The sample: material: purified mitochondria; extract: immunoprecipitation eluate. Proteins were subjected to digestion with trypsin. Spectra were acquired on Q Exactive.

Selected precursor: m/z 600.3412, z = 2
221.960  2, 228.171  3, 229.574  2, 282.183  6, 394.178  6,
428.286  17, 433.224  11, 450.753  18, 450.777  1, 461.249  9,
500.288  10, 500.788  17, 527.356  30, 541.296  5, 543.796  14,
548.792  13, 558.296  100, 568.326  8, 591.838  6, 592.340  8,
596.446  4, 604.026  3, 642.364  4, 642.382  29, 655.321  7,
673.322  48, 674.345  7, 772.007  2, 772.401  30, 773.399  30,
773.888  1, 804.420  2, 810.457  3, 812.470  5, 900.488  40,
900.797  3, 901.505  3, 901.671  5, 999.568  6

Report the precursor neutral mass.
In daltons, 1198.668, from (m/z − 1.00728) × 2.

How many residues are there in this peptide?
A total of 11 residues.

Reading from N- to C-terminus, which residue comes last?
Arginine, written R.

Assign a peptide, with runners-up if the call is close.
LSVKVDPASQR
Confidence in the match: confident, 99%
Not ruled out: none in contention

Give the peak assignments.
228.17	int. VK
282.18	b(3)-18
428.29	b(4)
450.75	y(8)^2
461.25	y(4)
500.29	y(9)^2
527.36	b(5)
543.80	y(10)^2
558.30	y(5)
591.84	precursor-17^2
592.34	precursor-17^2 M+1
642.38	b(6)
655.32	y(6)-18
673.32	y(6)
772.40	y(7)
773.40	y(7) M+1
810.46	b(8)
900.49	y(8)
999.57	y(9)

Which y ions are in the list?
y4, y5, y6, y7, y8, y9 and y10.

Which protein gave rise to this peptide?
Aconitate hydratase, mitochondrial (CHLRE_01g042750v5, A0A2K3E7I5), residues 598 to 608.

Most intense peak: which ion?
The signal at m/z 558.296 corresponds to y(5), namely the last 5 residues (PASQR), charge 1+.

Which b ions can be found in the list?
b4, b5, b6 and b8.